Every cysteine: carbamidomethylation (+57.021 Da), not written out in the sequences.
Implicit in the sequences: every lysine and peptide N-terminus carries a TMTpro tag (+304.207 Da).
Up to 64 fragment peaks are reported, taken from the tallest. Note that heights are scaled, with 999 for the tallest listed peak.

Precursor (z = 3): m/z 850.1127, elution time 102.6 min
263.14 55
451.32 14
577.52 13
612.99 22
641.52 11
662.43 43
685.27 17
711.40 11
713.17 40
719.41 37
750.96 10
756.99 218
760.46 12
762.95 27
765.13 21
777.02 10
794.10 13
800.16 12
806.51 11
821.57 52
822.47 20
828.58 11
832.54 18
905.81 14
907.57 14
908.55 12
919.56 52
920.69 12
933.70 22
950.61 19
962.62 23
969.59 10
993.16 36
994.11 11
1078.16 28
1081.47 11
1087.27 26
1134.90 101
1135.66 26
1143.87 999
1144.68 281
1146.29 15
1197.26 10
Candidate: AHNQDLGLAGSCLPVFSTLPF (prob. 99%)
PTMs: only the fixed ones
Formula: C109[13C]7H179N27[15N]2O33S
Monoisotopic mass: 2547.3116 Da
Error: +1.8 ppm
Explained intensity: 55%
Backbone bonds with an ion: 6 of 20
Termini: one end was not made by the enzyme
Ion assignments:
263.14,y2
612.99,b9^2+
765.13,b12^2+
821.57,b13^2+
919.56,b15^2+
993.16,b16^2+
1134.90,b19-H2O^2+
1143.87,b19^2+

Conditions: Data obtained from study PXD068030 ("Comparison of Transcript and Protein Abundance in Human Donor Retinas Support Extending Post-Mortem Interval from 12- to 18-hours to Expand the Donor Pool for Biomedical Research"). Biological source: Homo sapiens. The sample: material: retina (macular punch inferior to fovea); mixed in multiplex: post-mortem interval 12 h and 18 h, 7 donors; fraction: high pH fraction 30% acetonitrile. Proteins were cut into peptides with trypsin. Mass spectrometer Orbitrap Eclipse, fragmentation CID. Fragment tolerance: 0.5 m/z.